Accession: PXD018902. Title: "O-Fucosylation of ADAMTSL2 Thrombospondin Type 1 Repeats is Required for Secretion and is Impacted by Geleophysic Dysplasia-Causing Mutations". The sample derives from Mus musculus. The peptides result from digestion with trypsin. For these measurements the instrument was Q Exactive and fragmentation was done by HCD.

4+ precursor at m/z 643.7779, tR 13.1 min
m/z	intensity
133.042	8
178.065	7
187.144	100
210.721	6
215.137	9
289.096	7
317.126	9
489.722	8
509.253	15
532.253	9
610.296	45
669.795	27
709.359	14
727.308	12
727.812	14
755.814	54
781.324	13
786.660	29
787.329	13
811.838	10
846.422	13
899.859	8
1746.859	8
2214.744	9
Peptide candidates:
* TLDKC[Carbamidomethyl]GVC[Carbamidomethyl]QGDGSSC[Carbamidomethyl]THVTGNYR, probability 0.90
Elemental formula: C101H162N34O39S3
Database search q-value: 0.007
Residues whose order the peaks leave open: T1-L2, D3-V7, C8-Q9, G12-T16, G20-R23
Marked peaks:
187.144,a2
755.814,y14^2
610.296,y5
786.660,y21^3
669.795,y12^2
509.253,y4
727.812,y13^2+i
709.359,y6
846.422,y7
727.308,y13^2
317.126,int C[Carbamidomethyl]GV
215.137,b2
899.859,y16^2
133.042,immonium C(cam)
289.096,int C[Carbamidomethyl]Q